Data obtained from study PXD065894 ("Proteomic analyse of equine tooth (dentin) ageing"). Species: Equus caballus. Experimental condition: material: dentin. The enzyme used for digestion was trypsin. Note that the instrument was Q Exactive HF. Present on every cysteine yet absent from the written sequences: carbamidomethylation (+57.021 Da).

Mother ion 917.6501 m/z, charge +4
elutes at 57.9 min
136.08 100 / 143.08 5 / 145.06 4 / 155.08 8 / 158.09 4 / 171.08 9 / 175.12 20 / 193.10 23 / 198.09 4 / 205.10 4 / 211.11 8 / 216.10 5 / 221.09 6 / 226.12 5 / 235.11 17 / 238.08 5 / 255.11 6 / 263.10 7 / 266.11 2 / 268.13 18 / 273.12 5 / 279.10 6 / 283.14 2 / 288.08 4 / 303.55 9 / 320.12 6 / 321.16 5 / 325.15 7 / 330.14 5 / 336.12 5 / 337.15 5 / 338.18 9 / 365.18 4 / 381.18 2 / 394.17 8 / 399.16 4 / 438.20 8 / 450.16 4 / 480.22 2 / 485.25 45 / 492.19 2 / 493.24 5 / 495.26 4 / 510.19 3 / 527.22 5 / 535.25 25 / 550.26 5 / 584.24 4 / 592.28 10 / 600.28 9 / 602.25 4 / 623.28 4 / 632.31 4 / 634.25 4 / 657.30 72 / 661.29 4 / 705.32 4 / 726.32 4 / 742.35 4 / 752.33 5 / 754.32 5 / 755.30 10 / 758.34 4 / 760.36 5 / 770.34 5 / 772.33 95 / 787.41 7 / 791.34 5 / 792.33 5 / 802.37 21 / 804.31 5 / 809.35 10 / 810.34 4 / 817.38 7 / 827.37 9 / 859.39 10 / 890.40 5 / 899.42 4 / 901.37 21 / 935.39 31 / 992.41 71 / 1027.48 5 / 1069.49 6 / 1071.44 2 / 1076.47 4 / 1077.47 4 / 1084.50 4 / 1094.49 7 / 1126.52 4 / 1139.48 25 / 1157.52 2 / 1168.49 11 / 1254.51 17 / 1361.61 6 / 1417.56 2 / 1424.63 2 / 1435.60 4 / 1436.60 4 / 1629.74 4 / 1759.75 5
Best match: GSQGSQGPAGPP(ox)GP(ox)PGPP(ox)GPP(ox)GPSGGGYDFGYDGDFYR
Estimated probability: 30%
Close rivals: GSQGSQGPAGPP(ox)GPP(ox)GP(ox)P(ox)GPPGPSGGGYDFGYDGDFYR (prob. 30%)
The site of the modification is ambiguous.
Annotated peaks (best match):
  175.12 y1
  338.18 y2
  485.25 y3
  600.28 y4
  657.30 y5
  772.33 y6
  935.39 y7
  992.41 y8
  1139.48 y9
  1254.51 y10
  1417.56 y11
  145.06 b2
  273.12 b3
  330.14 b4
  602.25 b7
  770.34 b9
  827.37 b10
  1094.49 b13
  1361.61 b16
  158.09 y1-17
  321.16 y2-17
  754.32 y6-18
  755.30 y6-17
  255.11 b3-18
  399.16 b5-18
  527.22 b6-18
  584.24 b7-18
  752.33 b9-18
  809.35 b10-18
  810.34 b10-17
  1076.47 b13-18
  1077.47 b13-17
  742.35 a9
  143.08 internal P(ox)G-28
  155.08 internal GP
  171.08 internal P(ox)G
  193.10 internal GY-28
  198.09 internal SQ-18
  205.10 internal FG
  211.11 internal PP(ox)
  216.10 internal SQ
  221.09 internal GY
  226.12 internal GPA
  235.11 internal DF-28
  263.10 internal DF
  268.13 internal GPP(ox)
  279.10 internal YD
  283.14 internal QGP
  288.08 internal DGD
  320.12 internal DFG
  325.15 internal GPP(ox)G
  336.12 internal GYD
  365.18 internal P(ox)PGP
  381.18 internal PP(ox)GP(ox)
  438.20 internal P(ox)GP(ox)PG
  493.24 internal PAGPP(ox)G
  535.25 internal PP(ox)GP(ox)PG
  136.08 immonium Y